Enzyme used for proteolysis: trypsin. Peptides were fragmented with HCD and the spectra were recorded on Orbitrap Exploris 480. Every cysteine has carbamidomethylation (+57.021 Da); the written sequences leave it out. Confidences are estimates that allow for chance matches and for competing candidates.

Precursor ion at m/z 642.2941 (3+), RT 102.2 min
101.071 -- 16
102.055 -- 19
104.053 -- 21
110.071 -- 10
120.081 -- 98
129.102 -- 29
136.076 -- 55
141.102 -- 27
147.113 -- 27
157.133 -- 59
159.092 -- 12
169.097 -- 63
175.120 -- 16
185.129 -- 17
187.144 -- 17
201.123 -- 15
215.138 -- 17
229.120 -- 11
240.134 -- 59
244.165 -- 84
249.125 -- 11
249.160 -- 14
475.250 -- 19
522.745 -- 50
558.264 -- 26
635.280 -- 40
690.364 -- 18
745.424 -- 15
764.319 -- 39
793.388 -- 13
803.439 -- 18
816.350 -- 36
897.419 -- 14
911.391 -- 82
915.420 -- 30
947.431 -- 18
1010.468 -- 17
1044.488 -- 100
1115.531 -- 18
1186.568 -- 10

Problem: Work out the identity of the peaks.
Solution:
* 120.081 = immonium F
* 244.165 = y2
* 911.391 = y8
* 635.280 = y6
* 764.319 = y7
* 816.350 = b8
* 915.420 = b9
* 129.102 = y1-H2O
* 147.113 = y1
* 475.250 = y5
* 102.055 = immonium E
* 187.144 = a2
* 1010.468 = y9
* 215.138 = b2
* 159.092 = immonium W

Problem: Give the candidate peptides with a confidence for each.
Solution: LTDGWGADVVFECSGSPK - confident, 99%

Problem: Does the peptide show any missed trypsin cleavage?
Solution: No missed cleavages.